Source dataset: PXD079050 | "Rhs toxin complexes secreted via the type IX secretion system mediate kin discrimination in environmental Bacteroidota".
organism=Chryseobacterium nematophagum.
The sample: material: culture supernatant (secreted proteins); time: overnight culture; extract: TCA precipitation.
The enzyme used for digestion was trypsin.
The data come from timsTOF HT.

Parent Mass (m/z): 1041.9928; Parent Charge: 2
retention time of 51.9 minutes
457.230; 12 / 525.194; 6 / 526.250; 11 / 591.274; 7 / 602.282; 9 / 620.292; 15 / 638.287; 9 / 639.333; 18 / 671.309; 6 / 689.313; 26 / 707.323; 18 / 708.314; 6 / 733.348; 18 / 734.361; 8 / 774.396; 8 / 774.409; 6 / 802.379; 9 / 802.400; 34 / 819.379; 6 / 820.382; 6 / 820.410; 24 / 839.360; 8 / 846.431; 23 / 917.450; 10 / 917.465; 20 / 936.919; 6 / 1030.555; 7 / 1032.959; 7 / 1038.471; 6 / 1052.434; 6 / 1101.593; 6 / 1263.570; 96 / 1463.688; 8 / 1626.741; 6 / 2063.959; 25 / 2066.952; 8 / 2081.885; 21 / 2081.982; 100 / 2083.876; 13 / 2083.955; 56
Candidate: EVDIYSIPEGWM(+15.99)GLDAGSK
Probability correct: 90%
Calculated mass: 2081.9616 Da
Intensity explained: 39%
Bonds covered: 5 of 18
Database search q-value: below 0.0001
Protein: Phosphoglycerate kinase (pgk, A0A3M7LE31)
Protein's organism: Chryseobacterium nematophagum
Observed mass: 2081.971 Da
Order not shown by the fragments: E1-I4, E9-K19
Ions assigned: 1263.570 [y(12)] | 802.400 [b(7)-18] | 689.313 [b(6)-18] | 820.410 [b(7)] | 917.465 [b(8)] | 707.323 [b(6)] | 620.292 [b(5)] | 457.230 [b(4)] | 602.282 [b(5)-18] | 1463.688 [y(14)] | 1626.741 [y(15)]
Looks chimeric with: FFDDLDNNAIAITNIDDR, 2+, precursor 1041.49. Ions: 638.287 [b(5)] | 733.348 [y(6)] | 846.431 [y(7)] | 1030.555 [y(9)] | 1052.434 [b(9)] | 1101.593 [y(10)]